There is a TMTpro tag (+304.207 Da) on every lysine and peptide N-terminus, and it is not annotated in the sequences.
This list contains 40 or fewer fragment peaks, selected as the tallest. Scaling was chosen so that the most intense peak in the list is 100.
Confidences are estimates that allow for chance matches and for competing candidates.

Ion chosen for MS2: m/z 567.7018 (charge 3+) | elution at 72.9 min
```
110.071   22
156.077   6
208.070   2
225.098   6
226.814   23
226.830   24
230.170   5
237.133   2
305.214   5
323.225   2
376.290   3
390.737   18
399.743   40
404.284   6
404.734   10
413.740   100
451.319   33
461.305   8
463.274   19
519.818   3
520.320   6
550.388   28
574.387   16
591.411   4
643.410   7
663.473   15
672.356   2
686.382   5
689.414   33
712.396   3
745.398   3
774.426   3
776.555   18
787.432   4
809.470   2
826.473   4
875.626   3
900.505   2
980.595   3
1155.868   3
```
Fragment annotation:
451.319  y1+ +K
550.388  y2+ +V
663.473  y3+ +L
776.555  y4+ +L
875.626  y5+ +V
404.284  b1+ +V
461.305  b2+ +G
574.387  b3+ +L
689.414  b4+ +D
826.473  b5+ +H
413.740  b5++
463.274  b6++ +V
519.818  b7++ +L
404.734  b5-H2O++
376.290  a1+
237.133  internal HV
110.071  immonium H
305.214  tag ion
Match: VGLDHVLLVK
Confidence: 0.99
Lower-ranked matches: none close
Mods: only the fixed ones | Calculated mass: 1700.0846 Da | Explained intensity: 66% | Precursor neutral mass: 1700.084 Da | Residues the ladder does not order: none

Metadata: Proteins were cut into peptides with trypsin. Source instrument: Orbitrap Fusion Lumos.